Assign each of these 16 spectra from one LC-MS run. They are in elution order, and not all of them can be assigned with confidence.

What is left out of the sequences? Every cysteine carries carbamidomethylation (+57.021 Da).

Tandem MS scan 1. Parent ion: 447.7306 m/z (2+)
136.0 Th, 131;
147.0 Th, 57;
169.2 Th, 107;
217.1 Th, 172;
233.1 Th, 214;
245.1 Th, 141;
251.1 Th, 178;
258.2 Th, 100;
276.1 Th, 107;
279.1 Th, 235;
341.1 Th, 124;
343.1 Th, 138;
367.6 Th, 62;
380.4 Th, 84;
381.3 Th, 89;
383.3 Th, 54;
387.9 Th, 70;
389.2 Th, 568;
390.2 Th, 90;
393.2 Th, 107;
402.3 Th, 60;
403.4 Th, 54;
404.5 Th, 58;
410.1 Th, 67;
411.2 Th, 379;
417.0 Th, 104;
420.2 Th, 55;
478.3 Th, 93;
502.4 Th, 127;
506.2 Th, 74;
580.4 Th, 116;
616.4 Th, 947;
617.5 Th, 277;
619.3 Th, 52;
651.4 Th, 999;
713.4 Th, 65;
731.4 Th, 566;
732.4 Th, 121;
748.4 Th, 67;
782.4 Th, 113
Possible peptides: {"YN(deam)NILEK": "confident"}
Chemical formula: C40H63N9O14
Cleavages seen: 6 of 6
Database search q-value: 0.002
Protein's organism: Mesomycoplasma hyopneumoniae
Residues the ladder does not order: none
What each peak is: 616.4 y5; 389.2 y3; 731.4 y6; 617.5 y5 13C; 279.1 b2; 251.1 a2; 502.4 y4; 732.4 y6 13C; 393.2 b3; 276.1 y2; 258.2 y2-H2O; 478.3 a4; 390.2 y3 13C; 506.2 b4; 748.4 b6; 713.4 y6-H2O; 147.0 y1; 619.3 b5

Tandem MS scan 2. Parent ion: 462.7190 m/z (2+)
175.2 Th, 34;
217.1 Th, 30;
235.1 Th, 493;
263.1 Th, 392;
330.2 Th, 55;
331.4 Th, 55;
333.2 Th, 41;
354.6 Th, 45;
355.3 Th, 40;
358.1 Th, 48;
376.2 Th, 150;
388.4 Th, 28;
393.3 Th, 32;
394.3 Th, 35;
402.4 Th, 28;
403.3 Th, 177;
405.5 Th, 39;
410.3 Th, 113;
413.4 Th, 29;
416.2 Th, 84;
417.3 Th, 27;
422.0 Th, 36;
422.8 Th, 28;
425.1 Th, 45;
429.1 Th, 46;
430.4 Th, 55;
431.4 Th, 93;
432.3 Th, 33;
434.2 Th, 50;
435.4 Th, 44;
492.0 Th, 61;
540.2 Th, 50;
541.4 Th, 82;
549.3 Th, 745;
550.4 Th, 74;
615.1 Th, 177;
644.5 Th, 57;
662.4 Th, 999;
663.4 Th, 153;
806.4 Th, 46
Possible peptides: {"DFLSEADK": "confident"}
Chemical formula: C40H61N9O16
Cleavages seen: 4 of 7
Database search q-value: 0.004
Protein's organism: Mesomycoplasma hyopneumoniae
Residues the ladder does not order: D1-F2, S4-E5, D7-K8
What each peak is: 662.4 y6; 549.3 y5; 235.1 a2; 263.1 b2; 663.4 b6; 376.2 b3; 550.4 y5 13C; 333.2 y3

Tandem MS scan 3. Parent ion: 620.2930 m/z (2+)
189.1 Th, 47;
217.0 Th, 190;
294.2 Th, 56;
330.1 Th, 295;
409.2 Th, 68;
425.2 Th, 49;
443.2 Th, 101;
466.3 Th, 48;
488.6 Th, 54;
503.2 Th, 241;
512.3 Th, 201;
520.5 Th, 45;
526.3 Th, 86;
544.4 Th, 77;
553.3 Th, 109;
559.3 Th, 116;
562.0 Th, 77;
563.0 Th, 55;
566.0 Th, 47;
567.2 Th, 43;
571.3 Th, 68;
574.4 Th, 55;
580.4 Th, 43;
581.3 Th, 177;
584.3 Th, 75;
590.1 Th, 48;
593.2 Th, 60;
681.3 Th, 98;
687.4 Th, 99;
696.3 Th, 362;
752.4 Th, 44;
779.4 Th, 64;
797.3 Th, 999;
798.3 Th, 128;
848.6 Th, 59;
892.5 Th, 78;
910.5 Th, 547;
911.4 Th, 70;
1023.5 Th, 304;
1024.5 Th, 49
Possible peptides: {"SEILTDN(deam)GDFK": "confident"}
Chemical formula: C53H82N12O22
Cleavages seen: 8 of 10
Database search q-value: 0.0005
Protein's organism: Mesomycoplasma hyopneumoniae
Residues the ladder does not order: S1-E2, F10-K11
What each peak is: 797.3 y7; 910.5 y8; 696.3 y6; 1023.5 y9; 330.1 b3; 503.2 y9-H2O^2; 512.3 y9^2; 217.0 b2; 581.3 y5; 798.3 y7 13C; 443.2 b4; 526.3 b5-H2O; 892.5 y8-H2O; 544.4 b5; 911.4 y8 13C; 409.2 y3; 779.4 y7-H2O; 294.2 y2; 425.2 b4-H2O; 1024.5 y9 13C; 466.3 y4; 189.1 a2

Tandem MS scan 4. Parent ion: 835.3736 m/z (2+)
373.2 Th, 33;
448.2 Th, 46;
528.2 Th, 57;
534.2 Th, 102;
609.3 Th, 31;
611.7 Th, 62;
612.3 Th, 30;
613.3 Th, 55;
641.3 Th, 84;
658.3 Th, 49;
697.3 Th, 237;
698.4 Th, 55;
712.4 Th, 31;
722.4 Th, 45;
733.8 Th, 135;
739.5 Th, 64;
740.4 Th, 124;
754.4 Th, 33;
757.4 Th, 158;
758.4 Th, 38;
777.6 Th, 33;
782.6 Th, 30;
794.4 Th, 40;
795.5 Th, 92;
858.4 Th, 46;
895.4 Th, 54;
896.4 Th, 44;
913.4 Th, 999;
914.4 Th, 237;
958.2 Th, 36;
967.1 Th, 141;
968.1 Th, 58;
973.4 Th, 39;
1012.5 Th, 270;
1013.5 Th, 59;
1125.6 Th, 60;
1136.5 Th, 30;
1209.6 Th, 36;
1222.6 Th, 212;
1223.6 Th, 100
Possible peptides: {"MSDNPLVTN(deam)YSGNEK": "confident"}
Chemical formula: C69H108N18O28S
Cleavages seen: 7 of 14
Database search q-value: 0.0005
Protein's organism: Mesomycoplasma hyopneumoniae
Residues the ladder does not order: M1-N4, S11-K15
What each peak is: 913.4 y8; 1012.5 y9; 697.3 y6; 914.4 y8 13C; 1222.6 y11; 757.4 b7; 740.4 b7-NH3; 534.2 y5; 641.3 b6-NH3; 739.5 b7-H2O; 1125.6 y10; 1013.5 y9 13C; 528.2 b5-NH3; 698.4 y6 13C; 895.4 y8-H2O; 658.3 b6; 448.2 b4; 858.4 b8; 794.4 y7-H2O; 973.4 b9; 758.4 b7 13C; 373.2 y3-NH3; 1136.5 b10

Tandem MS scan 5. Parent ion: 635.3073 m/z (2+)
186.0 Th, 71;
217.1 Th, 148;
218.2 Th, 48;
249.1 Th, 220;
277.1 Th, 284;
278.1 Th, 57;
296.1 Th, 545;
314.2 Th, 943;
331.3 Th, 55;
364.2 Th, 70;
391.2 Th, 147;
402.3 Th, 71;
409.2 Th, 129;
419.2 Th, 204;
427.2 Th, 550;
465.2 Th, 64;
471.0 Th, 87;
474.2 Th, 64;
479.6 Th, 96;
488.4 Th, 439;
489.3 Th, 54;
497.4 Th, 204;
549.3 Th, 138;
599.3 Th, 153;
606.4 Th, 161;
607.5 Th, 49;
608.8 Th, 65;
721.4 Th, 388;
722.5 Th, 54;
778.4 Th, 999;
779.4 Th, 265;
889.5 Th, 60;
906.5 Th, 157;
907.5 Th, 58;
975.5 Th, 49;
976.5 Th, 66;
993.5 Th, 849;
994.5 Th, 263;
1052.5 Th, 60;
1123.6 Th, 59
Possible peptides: {"FESQGN(deam)GFALAK": "confident"}
Chemical formula: C57H84N14O19
Cleavages seen: 9 of 11
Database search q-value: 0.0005
Protein's organism: Mesomycoplasma hyopneumoniae
Residues the ladder does not order: F1-E2, G7-F8
What each peak is: 778.4 y8; 993.5 y10; 488.4 y10-H2O^2; 721.4 y7; 277.1 b2; 779.4 y8 13C; 994.5 y10 13C; 249.1 a2; 497.4 y10^2; 606.4 y6; 906.5 y9; 549.3 y5 or b5; 402.3 y4; 364.2 b3; 976.5 y10-NH3; 474.2 b4-H2O; 889.5 y9-NH3; 1052.5 b10; 1123.6 b11; 907.5 y9 13C; 331.3 y3; 722.5 y7 13C; 975.5 y10-H2O; 607.5 y6 13C; 218.2 y2

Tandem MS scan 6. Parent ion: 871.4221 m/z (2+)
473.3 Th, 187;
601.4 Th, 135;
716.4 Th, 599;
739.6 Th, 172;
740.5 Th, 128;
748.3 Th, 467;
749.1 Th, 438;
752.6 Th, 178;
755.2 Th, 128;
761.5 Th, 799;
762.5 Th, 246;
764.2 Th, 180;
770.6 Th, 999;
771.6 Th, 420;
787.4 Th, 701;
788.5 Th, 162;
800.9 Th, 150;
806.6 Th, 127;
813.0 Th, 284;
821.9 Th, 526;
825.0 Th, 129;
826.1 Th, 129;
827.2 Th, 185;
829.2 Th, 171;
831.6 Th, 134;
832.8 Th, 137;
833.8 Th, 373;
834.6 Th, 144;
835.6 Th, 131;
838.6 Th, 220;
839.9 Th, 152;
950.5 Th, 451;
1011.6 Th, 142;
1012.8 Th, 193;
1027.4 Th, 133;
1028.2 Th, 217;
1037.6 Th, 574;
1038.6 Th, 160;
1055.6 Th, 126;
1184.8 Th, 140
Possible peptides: {"ILEDSFSYAN(deam)QLGQR": "probable", "ILEDSFSYANQ(deam)LGQR": "unlikely"}
The site of the modification is ambiguous.
Chemical formula: C76H116N20O27
Cleavages seen: 6 of 14
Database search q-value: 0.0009
Protein's organism: Mesomycoplasma hyopneumoniae
Residues the ladder does not order: I1-F6, L12-R15
What each peak is (top candidate): 787.4 y7; 716.4 y6; 1037.6 y9; 950.5 y8; 473.3 y4; 788.5 y7 13C; 1038.6 y9 13C; 601.4 y5

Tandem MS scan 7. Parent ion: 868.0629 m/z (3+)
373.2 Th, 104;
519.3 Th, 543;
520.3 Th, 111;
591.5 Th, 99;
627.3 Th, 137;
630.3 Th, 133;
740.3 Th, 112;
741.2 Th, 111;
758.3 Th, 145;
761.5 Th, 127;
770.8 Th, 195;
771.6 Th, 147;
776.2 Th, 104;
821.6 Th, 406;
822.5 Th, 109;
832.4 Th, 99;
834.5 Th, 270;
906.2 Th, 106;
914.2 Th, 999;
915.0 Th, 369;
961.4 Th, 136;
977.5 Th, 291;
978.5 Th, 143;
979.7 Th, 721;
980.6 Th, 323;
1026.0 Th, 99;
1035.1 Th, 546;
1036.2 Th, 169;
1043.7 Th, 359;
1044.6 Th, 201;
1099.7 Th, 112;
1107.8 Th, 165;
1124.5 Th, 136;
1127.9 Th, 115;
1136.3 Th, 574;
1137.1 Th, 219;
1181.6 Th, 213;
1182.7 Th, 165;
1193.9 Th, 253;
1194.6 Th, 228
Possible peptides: {"TN(deam)N(deam)GQQMGQTGSSQGFESLEPFKK": "unlikely", "TNN(deam)GQ(deam)QMGQTGSSQGFESLEPFKK": "unlikely", "TNN(deam)GQQ(deam)MGQTGSSQGFESLEPFKK": "unlikely", "TNN(deam)GQQMGQ(deam)TGSSQGFESLEPFKK": "unlikely"}
The site of the modification is ambiguous.
Protein's organism: Mesomycoplasma hyopneumoniae
What each peak is (top candidate): 914.2 y17^2; 979.7 y18^2; 1136.3 y21^2; 519.3 y4; 821.6 y15^2; 1043.7 y19^2; 977.5 y8; 834.5 y23^3; 1193.9 y22^2; 1181.6 y10; 770.8 y14^2; 1107.8 y20^2; 1182.7 y10 13C; 758.3 b7-H2O; 978.5 y8 13C; 627.3 b6-H2O; 961.4 b9; 1124.5 y9; 630.3 y5-H2O; 761.5 y6; 740.3 b15^2; 520.3 y4 13C; 776.2 b7; 591.5 y10^2

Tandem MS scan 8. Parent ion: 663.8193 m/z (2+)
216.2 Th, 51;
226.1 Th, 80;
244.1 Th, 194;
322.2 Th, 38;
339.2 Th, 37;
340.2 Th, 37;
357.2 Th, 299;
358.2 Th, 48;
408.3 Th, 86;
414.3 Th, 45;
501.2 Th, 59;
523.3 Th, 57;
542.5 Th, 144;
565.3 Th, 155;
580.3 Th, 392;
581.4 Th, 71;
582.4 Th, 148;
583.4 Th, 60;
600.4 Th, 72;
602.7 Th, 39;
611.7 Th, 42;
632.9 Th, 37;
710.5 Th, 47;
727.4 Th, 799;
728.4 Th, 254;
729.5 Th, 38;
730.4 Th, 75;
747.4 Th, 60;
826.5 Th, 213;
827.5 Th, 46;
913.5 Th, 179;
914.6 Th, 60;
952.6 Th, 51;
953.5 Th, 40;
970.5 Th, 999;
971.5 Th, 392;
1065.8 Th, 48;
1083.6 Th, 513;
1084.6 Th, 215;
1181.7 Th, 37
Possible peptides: {"NEIGSVFGDFNK": "confident"}
Chemical formula: C59H87N15O20
Cleavages seen: 8 of 11
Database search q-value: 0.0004
Protein's organism: Mesomycoplasma hyopneumoniae
Residues the ladder does not order: N1-E2, F10-K12
What each peak is: 970.5 y9; 727.4 y6; 1083.6 y10; 971.5 y9 13C; 580.3 y5; 357.2 b3; 728.4 y6 13C; 1084.6 y10 13C; 826.5 y7; 244.1 b2; 913.5 y8; 582.4 b6-H2O; 542.5 y10^2; 408.3 y3; 226.1 b2-H2O; 730.4 b7-NH3; 600.4 b6; 581.4 y5 13C; 914.6 y8 13C; 747.4 b7; 501.2 b5; 523.3 y4; 952.6 y9-H2O; 216.2 a2; 358.2 b3 13C; 710.5 y6-NH3; 827.5 y7 13C; 414.3 b4; 339.2 b3-H2O

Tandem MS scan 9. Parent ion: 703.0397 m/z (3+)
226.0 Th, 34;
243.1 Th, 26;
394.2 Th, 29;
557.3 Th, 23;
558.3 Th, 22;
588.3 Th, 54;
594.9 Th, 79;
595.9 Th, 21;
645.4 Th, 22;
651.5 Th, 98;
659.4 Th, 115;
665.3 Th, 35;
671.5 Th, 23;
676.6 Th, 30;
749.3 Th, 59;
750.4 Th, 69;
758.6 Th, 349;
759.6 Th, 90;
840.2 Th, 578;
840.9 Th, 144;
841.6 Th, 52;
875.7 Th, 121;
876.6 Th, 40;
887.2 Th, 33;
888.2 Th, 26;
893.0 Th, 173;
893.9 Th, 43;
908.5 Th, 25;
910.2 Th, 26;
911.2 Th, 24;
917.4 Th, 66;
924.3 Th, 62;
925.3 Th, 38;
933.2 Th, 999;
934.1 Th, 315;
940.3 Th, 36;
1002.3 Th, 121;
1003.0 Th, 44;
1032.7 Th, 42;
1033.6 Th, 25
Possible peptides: {"NQN(deam)AYLTIRPQINEYLR": "likely", "NQNAYLTIRPQIN(deam)EYLR": "unlikely", "NQNAYLTIRPQINEYLR at M+1": "unlikely"}
Protein's organism: Mesomycoplasma hyopneumoniae
What each peak is (top candidate): 933.2 y15^2; 840.2 y13^2; 758.6 y12^2; 875.7 y14^2; 659.4 y16-H2O^3 or y16-NH3^3; 651.5 y10^2; 594.9 y9^2; 917.4 y7-H2O; 1032.7 y8; 243.1 b2; 1033.6 y8 13C

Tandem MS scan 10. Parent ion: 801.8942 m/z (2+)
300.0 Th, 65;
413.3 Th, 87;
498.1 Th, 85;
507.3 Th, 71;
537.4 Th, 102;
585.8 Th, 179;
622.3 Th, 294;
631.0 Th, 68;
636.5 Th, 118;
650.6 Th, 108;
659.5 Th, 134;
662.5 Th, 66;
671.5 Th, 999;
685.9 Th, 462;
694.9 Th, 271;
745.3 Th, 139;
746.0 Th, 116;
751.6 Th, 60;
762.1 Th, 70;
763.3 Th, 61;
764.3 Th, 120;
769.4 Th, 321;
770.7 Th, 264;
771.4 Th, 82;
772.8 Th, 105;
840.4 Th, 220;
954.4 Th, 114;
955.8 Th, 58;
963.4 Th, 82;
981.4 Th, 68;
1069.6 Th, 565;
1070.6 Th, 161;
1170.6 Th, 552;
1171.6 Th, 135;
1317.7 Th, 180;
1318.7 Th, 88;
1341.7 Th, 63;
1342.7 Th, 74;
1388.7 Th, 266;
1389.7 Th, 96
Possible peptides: {"TIAFTN(deam)NAFN(deam)NVFK": "possible", "TIAFTNN(deam)AFN(deam)NVFK": "unlikely", "TIAFTN(deam)NAFNN(deam)VFK": "unlikely", "TIAFTNN(deam)AFNN(deam)VFK": "unlikely"}
The site of the modification is ambiguous.
Protein's organism: Mesomycoplasma hyopneumoniae
What each peak is (top candidate): 1069.6 y9; 1170.6 y10; 685.9 y12-H2O^2; 769.4 y6; 622.3 y5; 694.9 y12^2; 1388.7 y12; 840.4 y7; 1317.7 y11; 585.8 y10^2; 1070.6 y9 13C; 745.3 b7-H2O; 1171.6 y10 13C; 659.5 y11^2; 954.4 y8; 1389.7 y12 13C; 1318.7 y11 13C; 963.4 b9-H2O; 507.3 y4; 981.4 b9; 751.6 y13^2

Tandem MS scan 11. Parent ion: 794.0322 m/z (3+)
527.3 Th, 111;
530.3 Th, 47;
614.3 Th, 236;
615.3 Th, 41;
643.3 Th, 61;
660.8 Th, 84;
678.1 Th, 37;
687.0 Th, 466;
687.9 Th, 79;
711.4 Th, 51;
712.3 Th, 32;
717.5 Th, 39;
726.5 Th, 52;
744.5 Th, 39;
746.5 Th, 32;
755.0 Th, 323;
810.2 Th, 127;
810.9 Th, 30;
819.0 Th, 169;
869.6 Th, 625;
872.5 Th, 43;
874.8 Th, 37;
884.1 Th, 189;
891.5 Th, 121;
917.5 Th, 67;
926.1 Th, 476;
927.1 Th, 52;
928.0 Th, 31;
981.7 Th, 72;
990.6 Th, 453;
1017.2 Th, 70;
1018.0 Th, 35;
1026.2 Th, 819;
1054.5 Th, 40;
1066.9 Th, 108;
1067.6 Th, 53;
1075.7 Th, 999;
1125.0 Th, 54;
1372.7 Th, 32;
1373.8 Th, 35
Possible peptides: {"MVVAEITQGMDEYNYSGPVVR plus a sodium ion in place of a proton (+21.982 Da), site not determined": "probable"}
Protein's organism: Mesomycoplasma hyopneumoniae
What each peak is: 1075.7 y19^2; 1026.2 y18^2; 869.6 y15^2; 926.1 y16^2; 990.6 y17^2; 755.0 y13^2; 614.3 y6; 884.1 b15^2; 819.0 y14^2; 810.2 y14-H2O^2 or y14-NH3^2; 891.5 y8; 527.3 y5; 1066.9 y19-H2O^2 or y19-NH3^2; 660.8 y11^2; 643.3 b6; 1125.0 y20^2; 530.3 b5; 872.5 b8; 615.3 y6 13C; 1054.5 y9; 744.5 b7

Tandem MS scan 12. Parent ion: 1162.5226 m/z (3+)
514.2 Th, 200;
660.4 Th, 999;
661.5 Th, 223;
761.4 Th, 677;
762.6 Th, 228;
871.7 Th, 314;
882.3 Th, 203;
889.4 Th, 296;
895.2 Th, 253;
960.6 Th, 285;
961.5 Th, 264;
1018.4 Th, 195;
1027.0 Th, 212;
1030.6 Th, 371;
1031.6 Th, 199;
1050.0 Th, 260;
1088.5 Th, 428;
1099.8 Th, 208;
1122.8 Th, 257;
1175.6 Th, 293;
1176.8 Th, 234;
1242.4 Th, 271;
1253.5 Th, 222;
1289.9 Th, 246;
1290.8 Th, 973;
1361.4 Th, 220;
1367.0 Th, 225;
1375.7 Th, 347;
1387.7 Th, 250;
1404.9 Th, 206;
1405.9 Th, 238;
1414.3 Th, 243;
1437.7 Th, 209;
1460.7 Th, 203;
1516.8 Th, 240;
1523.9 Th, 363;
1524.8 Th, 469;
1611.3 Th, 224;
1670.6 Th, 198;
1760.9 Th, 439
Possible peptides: {"FYKPTVFFGNWENENSSM(ox)N(deam)SQAQTPTWEK at M+1": "possible", "FYKPTVFFGNWENEN(deam)SSM(ox)NSQAQTPTWEK at M+1": "unlikely", "FYKPTVFFGNWEN(deam)ENSSM(ox)N(deam)SQAQTPTWEK": "unlikely", "FYKPTVFFGNWENEN(deam)SSM(ox)N(deam)SQAQTPTWEK": "unlikely"}
Protein's organism: Mesomycoplasma hyopneumoniae
What each peak is (top candidate): 660.4 y5; 1290.8 y11; 761.4 y6; 1524.8 y13; 1088.5 y9; 1030.6 b8; 1523.9 y26^2; 871.7 b14-H2O^2; 889.4 y7; 1175.6 y10; 960.6 y8; 1387.7 b11; 1289.9 b22-H2O^2; 1516.8 b12; 1176.8 y10 13C; 661.5 y5 13C; 1437.7 y12; 1031.6 b8 13C

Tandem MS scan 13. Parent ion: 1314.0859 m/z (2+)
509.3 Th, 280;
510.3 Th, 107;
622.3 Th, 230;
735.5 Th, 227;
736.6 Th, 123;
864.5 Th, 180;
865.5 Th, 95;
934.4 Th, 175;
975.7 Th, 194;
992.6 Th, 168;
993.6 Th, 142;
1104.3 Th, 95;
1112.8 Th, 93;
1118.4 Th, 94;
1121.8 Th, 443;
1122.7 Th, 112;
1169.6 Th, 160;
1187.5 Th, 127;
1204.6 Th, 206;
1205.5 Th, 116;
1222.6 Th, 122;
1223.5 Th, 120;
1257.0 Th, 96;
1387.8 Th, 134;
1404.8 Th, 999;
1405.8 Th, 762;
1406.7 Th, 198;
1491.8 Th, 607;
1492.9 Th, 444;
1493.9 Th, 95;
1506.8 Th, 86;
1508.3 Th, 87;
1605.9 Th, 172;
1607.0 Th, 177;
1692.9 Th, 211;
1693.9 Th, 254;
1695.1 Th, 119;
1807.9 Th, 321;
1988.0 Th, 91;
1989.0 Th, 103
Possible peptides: {"N(deam)SSNSGGSQNSN(deam)SPWEQEIISQFK": "unlikely", "N(deam)SSNSGGSQNSNSPWEQ(deam)EIISQFK": "unlikely", "N(deam)SSNSGGSQNSNSPWEQEIISQFK at M+1": "unlikely", "N(deam)SSNSGGSQN(deam)SNSPWEQEIISQFK": "unlikely"}
What each peak is (top candidate): 1404.8 y11; 1405.8 y11 13C; 1491.8 y12; 1492.9 y12 13C; 1121.8 y9; 1807.9 y15; 509.3 y4; 1693.9 y14; 622.3 y5; 735.5 y6; 864.5 y7; 934.4 b10; 992.6 y8; 1169.6 y21^2; 1387.8 y11-NH3; 736.6 y6 13C; 1223.5 b13; 1122.7 y9 13C; 510.3 y4 13C; 865.5 y7 13C; 1118.4 b12-H2O; 1112.8 y20^2; 1506.8 b15

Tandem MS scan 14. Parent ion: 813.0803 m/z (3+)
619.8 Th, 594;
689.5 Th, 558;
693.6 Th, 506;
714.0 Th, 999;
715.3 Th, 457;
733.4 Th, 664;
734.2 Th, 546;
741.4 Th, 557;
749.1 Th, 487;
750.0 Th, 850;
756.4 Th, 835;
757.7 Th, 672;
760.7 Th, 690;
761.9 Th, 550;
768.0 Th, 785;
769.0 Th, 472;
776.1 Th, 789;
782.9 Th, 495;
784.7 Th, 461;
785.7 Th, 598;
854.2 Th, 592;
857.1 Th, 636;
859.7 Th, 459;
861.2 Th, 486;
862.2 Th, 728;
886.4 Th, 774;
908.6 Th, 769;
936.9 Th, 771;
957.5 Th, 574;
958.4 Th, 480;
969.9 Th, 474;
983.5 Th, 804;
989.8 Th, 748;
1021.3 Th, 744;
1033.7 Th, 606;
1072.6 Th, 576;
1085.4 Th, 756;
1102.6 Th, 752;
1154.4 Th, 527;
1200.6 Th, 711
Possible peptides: {"TIYVTEFVGNNIQAATGEFSFK at M+1": "possible"}
What each peak is: 714.0 y13^2; 776.1 b14^2; 886.4 y8; 1085.4 y10; 862.2 b16^2; 619.8 b11^2; 957.5 y9

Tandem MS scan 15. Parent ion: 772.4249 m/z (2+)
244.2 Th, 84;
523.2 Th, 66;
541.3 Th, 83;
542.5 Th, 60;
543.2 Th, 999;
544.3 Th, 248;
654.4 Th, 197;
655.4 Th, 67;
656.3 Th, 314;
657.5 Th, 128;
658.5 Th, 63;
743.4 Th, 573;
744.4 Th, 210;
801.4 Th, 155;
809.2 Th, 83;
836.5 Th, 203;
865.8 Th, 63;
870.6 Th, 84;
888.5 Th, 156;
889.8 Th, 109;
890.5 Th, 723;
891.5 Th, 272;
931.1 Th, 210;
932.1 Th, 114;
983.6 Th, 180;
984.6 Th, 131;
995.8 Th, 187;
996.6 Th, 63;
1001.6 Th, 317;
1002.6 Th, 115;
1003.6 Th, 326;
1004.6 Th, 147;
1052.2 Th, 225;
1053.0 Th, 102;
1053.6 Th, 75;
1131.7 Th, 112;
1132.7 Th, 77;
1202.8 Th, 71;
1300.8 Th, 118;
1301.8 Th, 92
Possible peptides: {"LDIAQLFSLPSDPK": "confident"}
Chemical formula: C71H114N16O22
Cleavages seen: 8 of 13
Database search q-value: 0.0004
Protein's organism: Mesomycoplasma hyopneumoniae
Residues the ladder does not order: L1-I3, P10-D12, P13-K14
What each peak is: 543.2 y5; 890.5 y8; 743.4 y7; 1003.6 y9; 1001.6 b9; 656.3 y6; 891.5 y8 13C; 544.3 y5 13C; 744.4 y7 13C; 654.4 b6; 983.6 b9-H2O; 888.5 b8; 801.4 b7; 1004.6 y9 13C; 657.5 y6 13C; 1300.8 b12; 1002.6 b9 13C; 1131.7 y10; 1301.8 b12 13C; 870.6 b8-H2O; 244.2 y2; 541.3 b5; 1132.7 y10 13C; 1202.8 y11; 655.4 b6 13C

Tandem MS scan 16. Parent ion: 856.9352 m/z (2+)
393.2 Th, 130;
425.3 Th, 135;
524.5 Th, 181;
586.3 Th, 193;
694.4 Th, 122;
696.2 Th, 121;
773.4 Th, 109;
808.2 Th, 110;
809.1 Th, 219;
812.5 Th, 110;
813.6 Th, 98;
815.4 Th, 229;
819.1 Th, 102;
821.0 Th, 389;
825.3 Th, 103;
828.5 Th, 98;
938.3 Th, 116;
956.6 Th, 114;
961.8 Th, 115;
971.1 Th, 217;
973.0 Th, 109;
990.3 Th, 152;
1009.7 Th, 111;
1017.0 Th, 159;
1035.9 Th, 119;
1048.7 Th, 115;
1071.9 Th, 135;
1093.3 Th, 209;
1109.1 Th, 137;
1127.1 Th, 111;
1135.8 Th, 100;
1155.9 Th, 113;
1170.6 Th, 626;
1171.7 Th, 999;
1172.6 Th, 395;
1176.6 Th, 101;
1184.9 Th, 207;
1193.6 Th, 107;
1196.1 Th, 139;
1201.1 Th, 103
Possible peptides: {"GARGSAGPPGATGFPGAAGR at M+1": "unlikely"}
What each peak is: 815.4 y9-H2O

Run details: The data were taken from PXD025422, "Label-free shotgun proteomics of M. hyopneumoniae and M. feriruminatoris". Organisms in this study: Mesomycoplasma hyopneumoniae 232 and Mycoplasma feriruminatoris. Conditions of this sample: strain: 232; material: cells; medium: Hayflick medium without glucose with 0.5% sodium pyruvate; time: 48 h growth. Digestion enzyme: trypsin. Precursors were fragmented using CID; instrument: LTQ Orbitrap Velos. Low-resolution MS/MS; allow 0.5 m/z on fragment masses.